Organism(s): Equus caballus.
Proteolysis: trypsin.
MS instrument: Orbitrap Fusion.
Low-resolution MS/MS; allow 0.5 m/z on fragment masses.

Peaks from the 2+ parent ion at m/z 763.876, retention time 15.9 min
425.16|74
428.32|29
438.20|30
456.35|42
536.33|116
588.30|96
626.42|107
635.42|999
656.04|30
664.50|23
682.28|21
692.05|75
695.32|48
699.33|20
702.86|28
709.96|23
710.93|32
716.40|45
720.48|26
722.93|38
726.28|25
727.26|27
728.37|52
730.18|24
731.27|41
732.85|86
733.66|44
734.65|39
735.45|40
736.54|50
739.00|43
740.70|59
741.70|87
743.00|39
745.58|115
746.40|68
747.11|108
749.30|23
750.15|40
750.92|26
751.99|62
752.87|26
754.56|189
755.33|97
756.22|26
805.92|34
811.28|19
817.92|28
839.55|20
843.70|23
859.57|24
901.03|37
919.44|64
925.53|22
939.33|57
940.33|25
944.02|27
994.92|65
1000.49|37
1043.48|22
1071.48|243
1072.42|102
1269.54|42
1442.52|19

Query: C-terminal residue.
Arginine [R].

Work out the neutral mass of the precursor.
That works out to 1525.737 Da: (m/z − 1.00728) × 2.

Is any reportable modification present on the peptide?
Modifications to report: none.

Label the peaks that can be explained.
588.30 [y_5] | 716.40 [y_6 +Q] | 1071.48 [y_9 +PEE] | 536.33 [y_9++] | 1269.54 [y_11 +PT] | 635.42 [y_11++] | 456.35 [b_5] | 682.28 [b_7 +PE] | 811.28 [b_8 +E] | 939.33 [b_9 +Q] | 699.33 [y_6-NH3] | 626.42 [y_11-H2O++] | 438.20 [b_5-H2O] | 428.32 [a_5] | 940.33 [b_9 13C] | 1072.42 [y_9 13C]

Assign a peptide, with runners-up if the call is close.
1. SGLPTPEEQPTSQR, secure, 99%